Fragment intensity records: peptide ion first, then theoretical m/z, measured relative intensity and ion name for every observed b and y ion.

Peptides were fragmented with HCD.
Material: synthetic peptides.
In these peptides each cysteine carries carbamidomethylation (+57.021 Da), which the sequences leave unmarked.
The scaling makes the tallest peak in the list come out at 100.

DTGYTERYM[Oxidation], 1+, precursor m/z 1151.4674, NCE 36
166.053	7	y_1
217.082	7	b_2
274.103	10	b_3
329.117	22	y_2
437.167	15	b_4
485.218	23	y_3
538.214	21	b_5
667.257	13	b_6
823.358	100	b_7
935.393	6	y_7
986.421	29	b_8
1036.440	54	y_8

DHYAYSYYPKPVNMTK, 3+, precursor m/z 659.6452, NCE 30
147.113	14	y_1
248.160	12	y_2
253.093	100	b_2
345.186	3	y_6^2+
379.201	4	y_3
409.234	2	y_7^2+
416.156	29	b_3
457.760	20	y_8^2+
487.194	17	b_4
493.244	5	y_4
539.292	10	y_9^2+
592.312	1	y_5
620.823	3	y_10^2+
650.257	13	b_5
664.339	11	y_11^2+
689.365	72	y_6
737.289	17	b_6
742.846	1	b_12^2+
745.871	13	y_12^2+
781.390	31	y_13^2+
799.867	3	b_13^2+
817.460	8	y_7
862.921	47	y_14^2+
900.352	16	b_7
914.513	66	y_8
1063.416	15	b_8
1077.576	11	y_9
1240.639	4	y_10
1327.672	2	y_11

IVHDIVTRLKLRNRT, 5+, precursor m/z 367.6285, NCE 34
120.066	1	y_1
175.613	1	b_3^2+
213.160	2	b_2
233.126	1	b_4^2+
273.659	1	y_4^2+
276.167	2	y_2
330.201	2	y_5^2+
350.219	3	b_3
352.896	7	y_8^3+
386.579	8	y_9^3+
390.210	5	y_3
394.248	3	y_6^2+
419.602	16	y_10^3+
450.791	10	y_7^2+
457.297	47	y_11^3+
465.246	7	b_4
495.639	100	y_12^3+
520.323	19	b_13^3+
528.841	2	y_8^2+
541.325	29	y_13^3+
572.357	2	b_14^3+
579.365	2	y_9^2+
628.899	2	y_10^2+
685.441	2	y_11^2+
742.955	2	y_12^2+

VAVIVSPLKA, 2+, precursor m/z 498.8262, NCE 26
171.113	74	b_2
218.150	11	y_2
270.181	57	b_3
307.697	1	y_6^2+
331.234	1	y_3
364.239	4	y_7^2+
383.265	23	b_4
413.773	12	y_8^2+
428.287	27	y_4
449.292	1	y_9^2+
482.334	6	b_5
515.319	48	y_5
569.366	2	b_6
614.387	100	y_6
666.419	1	b_7
727.471	90	y_7
779.503	2	b_8
826.540	73	y_8
897.577	27	y_9

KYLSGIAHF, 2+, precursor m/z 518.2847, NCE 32
166.086	5	y_1
292.166	18	b_2
303.145	100	y_2
374.182	45	y_3
405.250	12	b_3
435.745	19	b_8^2+
487.266	6	y_4
544.288	20	y_5
549.303	3	b_5
631.320	62	y_6
662.387	9	b_6
733.424	48	b_7
744.404	85	y_7
870.483	5	b_8
907.467	70	y_8

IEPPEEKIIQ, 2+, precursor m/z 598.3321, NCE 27
147.076	3	y_1
243.134	6	b_2
260.160	1	y_2
340.187	1	b_3
373.245	1	y_3
428.742	4	y_7^2+
437.239	1	b_4
468.755	1	b_8^2+
477.269	100	y_8^2+
501.340	1	y_4
541.790	1	y_9^2+
630.382	1	y_5
759.425	1	y_6
823.420	1	b_7
856.477	4	y_7
936.504	1	b_8
953.530	10	y_8
1049.588	1	b_9
1082.573	1	y_9

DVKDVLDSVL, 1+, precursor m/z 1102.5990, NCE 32
215.103	13	b_2
231.170	1	y_2
343.198	37	b_3
458.225	100	b_4
557.293	78	b_5
670.377	41	b_6
785.404	34	b_7
872.436	20	b_8
888.504	10	y_8
971.504	25	b_9
987.572	3	y_9

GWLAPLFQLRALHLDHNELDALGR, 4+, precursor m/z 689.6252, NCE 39
175.119	23	y_1
232.140	4	y_2
244.108	100	b_2
266.148	2	y_5^2+
345.224	3	y_3
357.192	19	b_3
416.262	35	y_4
428.229	2	b_4
512.762	13	y_9^2+
531.289	8	y_5
570.276	5	y_10^2+
626.818	5	y_11^2+
644.373	12	y_6
695.347	4	y_12^2+
744.406	2	y_19^3+
773.415	14	y_7
776.757	16	y_20^3+
800.436	8	y_21^3+
865.458	2	y_15^2+
887.458	20	y_8
1024.517	14	y_9
1059.564	7	y_18^2+
1116.106	3	y_19^2+
1139.544	8	y_10
1164.632	2	y_20^2+
1252.628	3	y_11

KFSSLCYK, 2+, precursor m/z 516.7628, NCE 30
147.113	36	y_1
276.171	9	b_2
310.176	20	y_2
470.207	23	y_3
563.319	3	b_5
583.291	3	y_4
670.323	14	y_5
723.349	4	b_6
757.355	85	y_6
886.413	11	b_7
904.423	100	y_7

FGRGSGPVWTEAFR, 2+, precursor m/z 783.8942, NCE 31
175.119	100	y_1
205.097	7	b_2
322.187	7	y_2
361.198	51	b_3
393.224	90	y_3
418.220	5	b_4
472.741	13	b_9^2+
505.252	14	b_5
522.267	11	y_4
523.264	7	b_10^2+
562.273	6	b_6
587.786	6	b_11^2+
623.304	46	b_12^2+
623.315	46	y_5
681.849	16	y_12^2+
696.838	4	b_13^2+
710.360	6	y_13^2+
758.394	42	b_8
809.394	61	y_6
944.474	35	b_9
1005.515	40	y_8
1045.521	18	b_10
1062.537	42	y_9
1149.569	28	y_10
1174.564	76	b_11
1206.590	96	y_11
1245.601	30	b_12
1392.670	32	b_13